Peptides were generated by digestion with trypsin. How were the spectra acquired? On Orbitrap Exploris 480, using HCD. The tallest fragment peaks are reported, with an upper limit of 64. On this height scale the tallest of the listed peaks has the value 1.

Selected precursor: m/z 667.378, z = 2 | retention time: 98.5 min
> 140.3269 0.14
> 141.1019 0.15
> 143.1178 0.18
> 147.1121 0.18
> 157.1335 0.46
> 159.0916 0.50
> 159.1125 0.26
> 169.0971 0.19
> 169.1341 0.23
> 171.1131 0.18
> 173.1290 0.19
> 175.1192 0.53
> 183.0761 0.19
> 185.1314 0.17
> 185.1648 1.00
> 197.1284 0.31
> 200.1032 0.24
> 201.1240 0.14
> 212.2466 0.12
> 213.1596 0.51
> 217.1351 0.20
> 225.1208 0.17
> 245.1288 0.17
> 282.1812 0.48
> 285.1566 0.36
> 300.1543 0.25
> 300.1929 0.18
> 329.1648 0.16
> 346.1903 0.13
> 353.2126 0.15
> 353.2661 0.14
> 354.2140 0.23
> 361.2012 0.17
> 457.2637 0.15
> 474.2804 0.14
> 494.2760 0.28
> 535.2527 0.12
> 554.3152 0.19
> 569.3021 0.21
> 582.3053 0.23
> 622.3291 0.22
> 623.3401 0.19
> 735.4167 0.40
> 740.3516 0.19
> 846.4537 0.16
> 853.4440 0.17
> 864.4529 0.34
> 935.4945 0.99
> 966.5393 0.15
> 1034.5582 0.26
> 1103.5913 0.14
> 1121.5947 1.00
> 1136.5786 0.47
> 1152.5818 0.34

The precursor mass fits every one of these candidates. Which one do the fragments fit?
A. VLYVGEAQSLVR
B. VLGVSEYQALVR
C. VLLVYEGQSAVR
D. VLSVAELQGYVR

Candidate D, VLSVAELQGYVR.

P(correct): 99%
Peak labels:
175.1192: y1 +R
494.2760: y4 +GYV
622.3291: y5 +Q
735.4167: y6 +L
864.4529: y7 +E
935.4945: y8 +A
1034.5582: y9 +V
1121.5947: y10 +S
213.1596: b2 +VL
300.1929: b3 +S
846.4537: y7-H2O
1103.5913: y10-H2O
282.1812: b3-H2O
185.1648: a2
143.1178: VA-CO internal
171.1131: VA internal
173.1290: LS-CO internal
201.1240: LS internal
300.1543: VAE internal